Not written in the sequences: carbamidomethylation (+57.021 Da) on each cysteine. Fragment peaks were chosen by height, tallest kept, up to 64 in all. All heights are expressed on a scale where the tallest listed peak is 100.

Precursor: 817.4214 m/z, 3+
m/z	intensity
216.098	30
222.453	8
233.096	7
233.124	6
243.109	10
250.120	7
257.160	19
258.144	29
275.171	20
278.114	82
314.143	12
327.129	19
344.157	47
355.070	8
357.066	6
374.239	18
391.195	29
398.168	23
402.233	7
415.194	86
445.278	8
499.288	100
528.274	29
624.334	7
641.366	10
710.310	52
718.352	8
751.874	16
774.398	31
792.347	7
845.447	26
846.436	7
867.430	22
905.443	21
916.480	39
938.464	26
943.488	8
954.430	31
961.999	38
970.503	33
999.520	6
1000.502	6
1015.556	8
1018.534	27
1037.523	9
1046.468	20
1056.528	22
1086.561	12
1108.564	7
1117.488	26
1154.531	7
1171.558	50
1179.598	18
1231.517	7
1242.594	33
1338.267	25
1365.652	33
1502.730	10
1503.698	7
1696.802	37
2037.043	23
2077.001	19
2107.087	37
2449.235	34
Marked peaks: none made
Putative peptide: unknown
Observed mass: 2449.242 Da

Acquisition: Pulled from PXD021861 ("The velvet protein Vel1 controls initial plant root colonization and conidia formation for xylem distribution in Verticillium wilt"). The sample was obtained from Verticillium dahliae JR2. Sample details: strain: JR2; material: mycelium; medium: potato dextrose medium; time: 72 h growth; extract: GFP-Trap affinity pull-down. Protease for the digest: trypsin. The data come from Q Exactive HF. Multiply charged fragments may be listed at their singly charged m/z, since the data were charge-deconvoluted.